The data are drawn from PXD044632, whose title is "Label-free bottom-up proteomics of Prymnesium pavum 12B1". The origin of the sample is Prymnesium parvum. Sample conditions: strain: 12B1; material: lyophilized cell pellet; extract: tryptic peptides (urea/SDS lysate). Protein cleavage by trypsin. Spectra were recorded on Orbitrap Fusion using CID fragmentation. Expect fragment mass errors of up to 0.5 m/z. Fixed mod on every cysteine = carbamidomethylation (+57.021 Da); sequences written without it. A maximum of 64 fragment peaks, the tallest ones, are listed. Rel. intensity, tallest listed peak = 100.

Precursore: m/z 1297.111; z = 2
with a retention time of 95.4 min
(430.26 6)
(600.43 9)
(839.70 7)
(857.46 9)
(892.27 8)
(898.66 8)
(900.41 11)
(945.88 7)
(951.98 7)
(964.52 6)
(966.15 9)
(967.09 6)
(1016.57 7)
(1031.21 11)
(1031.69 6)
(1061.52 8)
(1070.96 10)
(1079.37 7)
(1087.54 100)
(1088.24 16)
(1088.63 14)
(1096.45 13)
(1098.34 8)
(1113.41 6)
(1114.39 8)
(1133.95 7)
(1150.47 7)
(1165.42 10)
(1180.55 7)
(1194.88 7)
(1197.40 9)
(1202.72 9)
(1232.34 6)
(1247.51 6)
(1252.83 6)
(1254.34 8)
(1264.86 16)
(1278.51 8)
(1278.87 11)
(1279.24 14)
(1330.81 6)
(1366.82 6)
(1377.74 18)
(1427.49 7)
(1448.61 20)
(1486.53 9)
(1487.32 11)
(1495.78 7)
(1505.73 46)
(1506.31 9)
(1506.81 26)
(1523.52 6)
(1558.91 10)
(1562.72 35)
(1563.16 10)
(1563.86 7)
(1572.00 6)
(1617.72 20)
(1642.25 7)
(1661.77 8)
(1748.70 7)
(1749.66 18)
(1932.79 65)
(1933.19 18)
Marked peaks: [(1150.47, "y10"), (1264.86, "y11 +N"), (1377.74, "y12 +L"), (1448.61, "y13 +A"), (1562.72, "y14 +N"), (1661.77, "y15 +V"), (1932.79, "y18 +PSS"), (1061.52, "y20++ +ST"), (1031.21, "b12"), (1558.91, "b17"), (1247.51, "y11-NH3"), (1252.83, "y25-H2O++")]
Assignment: ASADAGSTPSSVNALNDVDTMEVTIK 0.90
Calculated mass: 2592.2225 Da | Bond coverage: 9 of 25 | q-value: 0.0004 | Protein match: Eukaryotic translation initiation factor 3 subunit F (AB1Y20_007574, A0AB34IVL8) | Residues: 180-205 | Taxon: Prymnesium parvum | Neutral mass: 2592.207 Da | Order taken from the database: A1-G6, S7-T8, P9-S11, V18-K26